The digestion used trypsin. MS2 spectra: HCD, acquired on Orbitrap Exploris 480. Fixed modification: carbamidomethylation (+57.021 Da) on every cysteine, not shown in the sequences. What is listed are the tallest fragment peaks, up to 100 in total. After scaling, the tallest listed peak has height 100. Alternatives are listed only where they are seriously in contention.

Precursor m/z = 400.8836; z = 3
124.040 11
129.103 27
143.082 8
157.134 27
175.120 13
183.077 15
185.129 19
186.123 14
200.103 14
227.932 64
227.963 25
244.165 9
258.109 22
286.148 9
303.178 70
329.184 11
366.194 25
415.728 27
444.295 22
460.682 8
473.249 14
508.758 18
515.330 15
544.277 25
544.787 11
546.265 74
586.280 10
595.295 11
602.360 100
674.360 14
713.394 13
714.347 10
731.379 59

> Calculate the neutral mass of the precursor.
Neutral mass: 1199.629 Da; formula: (m/z − 1.00728) × 3.

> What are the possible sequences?
1. LAADVGKGADQR - 99%

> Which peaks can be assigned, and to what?
143.082 (AA internal), 157.134 (a2), 175.120 (y1), 185.129 (b2), 186.123 (GK internal), 258.109 (AAD internal), 286.148 (y2-NH3), 303.178 (y2), 366.194 (y7^2), 415.728 (y8^2), 508.758 (y10^2), 544.277 (y11^2), 546.265 (y5), 674.360 (y6), 714.347 (y7-NH3), 731.379 (y7)

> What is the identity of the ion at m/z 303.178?
m/z 303.178, ion y2, the last 2 residues (QR), charge 1+.

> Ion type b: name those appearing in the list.
b2.